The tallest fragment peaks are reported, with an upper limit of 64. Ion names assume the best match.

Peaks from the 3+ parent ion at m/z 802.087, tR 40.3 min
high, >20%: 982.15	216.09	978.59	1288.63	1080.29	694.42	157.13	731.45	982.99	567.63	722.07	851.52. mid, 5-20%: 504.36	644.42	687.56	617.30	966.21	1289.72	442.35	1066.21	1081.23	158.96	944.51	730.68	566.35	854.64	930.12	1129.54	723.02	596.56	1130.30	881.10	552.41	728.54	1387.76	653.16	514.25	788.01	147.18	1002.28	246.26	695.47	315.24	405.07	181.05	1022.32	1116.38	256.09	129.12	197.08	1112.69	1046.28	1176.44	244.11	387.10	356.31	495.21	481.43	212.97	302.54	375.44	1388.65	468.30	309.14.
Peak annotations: 147.18: y1+; 246.26: y2+; 442.35: y4+; 944.51: y9+; 881.10: y16++; 644.42: b6+; 731.45: b7+; 566.35: b10++; 687.56: b12++; 617.30: b17+++; 982.15: b18++; 1080.29: b20++; 1129.54: b21++; 129.12: y1-H2O+; 722.07: b13-H2O++; 244.11: a3+
Top hit: TGIRTDSREDEISPPPPNPVVK (0.99)
Mods: none; Formula: C103H170N30O36; From protein: cAMP-dependent protein kinase type I-alpha regulatory subunit (Prkar1a, Q9DBC7)

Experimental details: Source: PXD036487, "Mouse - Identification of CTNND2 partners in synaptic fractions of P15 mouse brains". The sample was prepared from Mus musculus. The sample: strain: Swiss; material: brain synaptic membrane fraction; time: postnatal day 15. Protease: trypsin. Fragment spectra were generated by HCD and measured on Orbitrap Fusion. Expect fragment mass errors of up to 0.5 m/z.